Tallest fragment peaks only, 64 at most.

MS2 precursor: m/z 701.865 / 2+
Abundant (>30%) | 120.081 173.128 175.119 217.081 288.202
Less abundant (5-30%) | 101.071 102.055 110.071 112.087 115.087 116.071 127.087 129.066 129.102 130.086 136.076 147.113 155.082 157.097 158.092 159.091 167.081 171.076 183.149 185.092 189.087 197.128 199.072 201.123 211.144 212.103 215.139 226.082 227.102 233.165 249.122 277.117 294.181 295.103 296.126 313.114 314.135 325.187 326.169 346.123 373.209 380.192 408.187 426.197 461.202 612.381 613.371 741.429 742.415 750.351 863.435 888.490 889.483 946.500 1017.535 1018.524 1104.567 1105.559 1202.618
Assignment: SLPSEFEPIN[Deamidated]LR [98%]
Modifications: deamidation on N10
Molecular formula: C63H99N15O21
Calculated monoisotopic mass: 1401.7140 Da
Explained intensity: 41%
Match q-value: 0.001
Order not fixed by the main ion series: S1-L2, P8-N10
Peaks accounted for: y1 at 175.119, y2 at 288.202, y5 at 613.371, y6 at 742.415, y7 at 889.483, y8 at 1018.524, y9 at 1105.559, y10 at 1202.618, b2 at 201.123, y1-NH3 at 158.092, a2 at 173.128, internal PSE-H2O at 296.126, internal PSE at 314.135, immonium E at 102.055, immonium R-NH3 at 112.087, immonium F at 120.081

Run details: Cleavage enzyme: trypsin. Acquired with HCD fragmentation.